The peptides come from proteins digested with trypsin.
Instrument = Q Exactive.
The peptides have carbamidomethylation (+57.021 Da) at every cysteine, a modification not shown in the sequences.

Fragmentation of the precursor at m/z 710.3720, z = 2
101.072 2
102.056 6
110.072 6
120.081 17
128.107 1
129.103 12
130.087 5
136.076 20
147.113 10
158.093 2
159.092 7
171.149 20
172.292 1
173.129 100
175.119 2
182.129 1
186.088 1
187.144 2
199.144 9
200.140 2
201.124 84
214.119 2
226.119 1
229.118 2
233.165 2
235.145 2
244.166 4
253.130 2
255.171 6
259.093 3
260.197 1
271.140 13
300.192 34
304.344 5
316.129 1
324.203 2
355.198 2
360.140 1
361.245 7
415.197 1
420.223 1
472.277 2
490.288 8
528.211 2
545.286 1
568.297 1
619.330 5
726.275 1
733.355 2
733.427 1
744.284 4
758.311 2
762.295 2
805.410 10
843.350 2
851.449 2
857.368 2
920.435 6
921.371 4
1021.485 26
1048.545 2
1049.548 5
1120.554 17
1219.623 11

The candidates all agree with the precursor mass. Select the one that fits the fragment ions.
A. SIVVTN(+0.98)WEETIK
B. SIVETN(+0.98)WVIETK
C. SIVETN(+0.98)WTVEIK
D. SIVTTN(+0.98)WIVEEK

Candidate A. For the b and y ions, the match counts are 12 for A, 6 for B, 6 for C and 5 for D.

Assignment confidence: very high, 99%
Assigned peaks:
- imm E, 102.056
- y1-H2O, 129.103
- y1-NH3, 130.087
- y1, 147.113
- imm W, 159.092
- internal VV-CO, 171.149
- a2, 173.129
- internal VV, 199.144
- b2, 201.124
- internal EE, 259.093
- y2, 260.197
- b3, 300.192
- internal WE, 316.129
- internal EET, 360.140
- y3, 361.245
- y4-H2O, 472.277
- y4, 490.288
- y5, 619.330
- y6, 805.410
- y7, 920.435
- y8, 1021.485
- y9, 1120.554
- y10, 1219.623